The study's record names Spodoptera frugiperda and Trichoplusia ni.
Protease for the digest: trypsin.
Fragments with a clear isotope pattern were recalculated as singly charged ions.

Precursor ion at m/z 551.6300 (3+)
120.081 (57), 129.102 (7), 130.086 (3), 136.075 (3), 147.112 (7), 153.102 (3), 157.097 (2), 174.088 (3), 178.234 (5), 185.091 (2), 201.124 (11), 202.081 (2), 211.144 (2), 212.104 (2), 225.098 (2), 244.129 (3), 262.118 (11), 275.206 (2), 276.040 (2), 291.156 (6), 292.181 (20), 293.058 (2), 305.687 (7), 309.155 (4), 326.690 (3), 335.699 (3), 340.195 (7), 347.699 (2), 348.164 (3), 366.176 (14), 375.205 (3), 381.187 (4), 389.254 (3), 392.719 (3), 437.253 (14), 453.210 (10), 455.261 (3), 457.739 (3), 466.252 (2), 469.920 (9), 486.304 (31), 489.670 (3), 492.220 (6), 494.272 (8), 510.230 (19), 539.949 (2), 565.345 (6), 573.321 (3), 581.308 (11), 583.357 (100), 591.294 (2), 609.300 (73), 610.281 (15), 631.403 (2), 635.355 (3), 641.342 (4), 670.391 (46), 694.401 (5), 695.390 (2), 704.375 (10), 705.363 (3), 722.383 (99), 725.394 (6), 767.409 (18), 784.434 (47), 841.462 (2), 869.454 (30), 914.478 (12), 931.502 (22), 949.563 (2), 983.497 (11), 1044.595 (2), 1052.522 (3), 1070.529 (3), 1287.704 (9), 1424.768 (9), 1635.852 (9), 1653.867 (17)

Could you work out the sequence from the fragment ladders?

The precursor's neutral mass is 1651.868 Da, given m/z 551.6300 and charge 3+.

The y series is read from the C-terminus and starts from water plus a proton (19.018):
y1 147.112: +128.094 = K
y2 275.206: +128.094 = K
y3 389.254: +114.048 = N
y4 486.304: +97.050 = P
y5 583.357: +97.053 = P
y6 670.391: +87.034 = S
y7 784.434: +114.043 = N
y8 931.502: +147.068 = F
y9 1044.595: +113.093 = L/I
y 1287.704: +243.109 = maybe D + K, or G + W; order not shown
y 1424.768: +137.064 = H
From the last y ion up to MH+: 228.11 = maybe D + L/I, or E + V, or M + P; order not shown

b series, read from the N-terminus, beginning at a proton (1.007):
b 366.176: +365.169 = residues not identified by this step
b 453.210: +87.034 = S
b 510.230: +57.020 = G
b 609.300: +99.070 = V
b 722.383: +113.083 = L/I
b 869.454: +147.071 = F
b 983.497: +114.043 = N
b 1070.529: +87.032 = S

Together the steps give [228.11]HSGVLFNSPPNKK, with each open stretch written as its mass. L = Leu or Ile.

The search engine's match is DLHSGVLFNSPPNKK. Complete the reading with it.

228.11 Da is DL, whose residues add up to 228.111.
Peptide mass: 1651.868 Da (calculated).

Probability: 99%
Assigned peaks: y1 at 147.11 | y2 at 275.21 | y3 at 389.25 | y4 at 486.30 | y5 at 583.36 | y5++ at 292.18 | y6 at 670.39 | y6++ at 335.70 | y7 at 784.43 | y7++ at 392.72 | y8 at 931.50 | y8++ at 466.25 | y9 at 1044.60 | y12 at 1287.70 | y13 at 1424.77 | b3 at 366.18 | b4 at 453.21 | b5 at 510.23 | b6 at 609.30 | b7 at 722.38 | b8 at 869.45 | b9 at 983.50 | b10 at 1070.53 | y1-H2O at 129.10 | y1-NH3 at 130.09 | y6-H2O++ at 326.69 | y7-NH3 at 767.41 | y8-NH3 at 914.48 | y8-NH3++ at 457.74 | y12-H2O++ at 635.36 | b3-H2O at 348.16 | b5-H2O at 492.22 | b6-H2O at 591.29 | b7-H2O at 704.38 | b10-H2O at 1052.52 | a2 at 201.12 | a6 at 581.31 | a8 at 841.46 | internal GV at 157.10 | internal NS-CO at 174.09 | internal SP at 185.09 | internal NS at 202.08 | internal PN at 212.10 | internal HS at 225.10 | internal SGV at 244.13 | internal FN at 262.12 | internal PPN at 309.16 | internal LFN at 375.21 | internal HSGV at 381.19 | internal PPNK at 437.25 | imm(F) at 120.08